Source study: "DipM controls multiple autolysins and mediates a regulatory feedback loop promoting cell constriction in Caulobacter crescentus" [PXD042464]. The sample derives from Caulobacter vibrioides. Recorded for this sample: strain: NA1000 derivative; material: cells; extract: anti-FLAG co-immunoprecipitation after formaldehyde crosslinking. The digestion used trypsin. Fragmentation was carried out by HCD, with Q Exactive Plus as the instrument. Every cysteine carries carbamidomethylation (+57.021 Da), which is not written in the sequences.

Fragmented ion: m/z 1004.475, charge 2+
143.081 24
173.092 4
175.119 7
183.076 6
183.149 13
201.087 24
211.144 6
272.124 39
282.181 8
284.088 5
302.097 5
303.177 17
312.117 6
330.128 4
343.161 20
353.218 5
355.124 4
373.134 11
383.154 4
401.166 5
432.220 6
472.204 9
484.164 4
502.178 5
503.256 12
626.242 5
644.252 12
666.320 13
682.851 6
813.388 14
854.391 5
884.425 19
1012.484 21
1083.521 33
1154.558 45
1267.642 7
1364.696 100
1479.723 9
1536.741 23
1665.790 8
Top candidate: AAEAQ[+0.9840]GDPIAAQAFYAEGAR
Confidence in the match: 99%
Modified residues: deamidation on Q5
Molecular formula: C87H130N24O31
Theoretical neutral mass: 2006.9334 Da
Intensity explained: 96%
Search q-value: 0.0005
Assigned peaks:
175.119  y1
303.177  y3
432.220  y4
503.256  y5
666.320  y6
813.388  y7
884.425  y8
1012.484  y9
1083.521  y10
1154.558  y11
1267.642  y12
1364.696  y13
682.851  y13++
1479.723  y14
1536.741  y15
1665.790  y16
143.081  b2
272.124  b3
343.161  b4
472.204  b5
644.252  b7
854.391  b9
626.242  b7-H2O
173.092  int(AE-CO)
183.076  int(AE-H2O)
183.149  int(PI-CO)
201.087  int(AE)
211.144  int(PI)
282.181  int(PIA)
302.097  int(Q[+0.9840]GD)
312.117  int(EAQ[+0.9840]-H2O)
330.128  int(EAQ[+0.9840])
353.218  int(PIAA)
373.134  int(AQ[+0.9840]GD)
401.166  int(AEAQ[+0.9840])